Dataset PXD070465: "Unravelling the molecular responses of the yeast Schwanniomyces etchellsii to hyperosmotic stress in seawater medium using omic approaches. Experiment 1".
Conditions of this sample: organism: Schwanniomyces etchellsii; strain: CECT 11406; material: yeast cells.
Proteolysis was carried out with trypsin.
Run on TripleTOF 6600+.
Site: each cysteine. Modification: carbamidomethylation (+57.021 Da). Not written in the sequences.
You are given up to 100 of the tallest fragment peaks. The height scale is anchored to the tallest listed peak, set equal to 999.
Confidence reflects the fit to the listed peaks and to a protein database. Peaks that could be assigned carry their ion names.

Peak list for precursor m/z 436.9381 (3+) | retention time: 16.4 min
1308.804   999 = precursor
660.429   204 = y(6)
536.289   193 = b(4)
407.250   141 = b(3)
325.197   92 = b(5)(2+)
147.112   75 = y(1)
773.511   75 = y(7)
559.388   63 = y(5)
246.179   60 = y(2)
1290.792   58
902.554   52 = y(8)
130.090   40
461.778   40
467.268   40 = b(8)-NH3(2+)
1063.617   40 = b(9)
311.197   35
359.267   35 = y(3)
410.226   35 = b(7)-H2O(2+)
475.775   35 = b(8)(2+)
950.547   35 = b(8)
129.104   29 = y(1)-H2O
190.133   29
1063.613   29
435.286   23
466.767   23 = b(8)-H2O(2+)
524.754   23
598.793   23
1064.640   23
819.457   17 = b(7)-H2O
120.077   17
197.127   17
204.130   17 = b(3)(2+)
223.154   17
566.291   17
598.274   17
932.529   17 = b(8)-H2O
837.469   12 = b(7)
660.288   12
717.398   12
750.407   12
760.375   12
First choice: RIHELTSLIVK
Assignment confidence: 0.99
Mods: none
Bonds covered: 8 of 10
Stretches of unproven order: R1-H3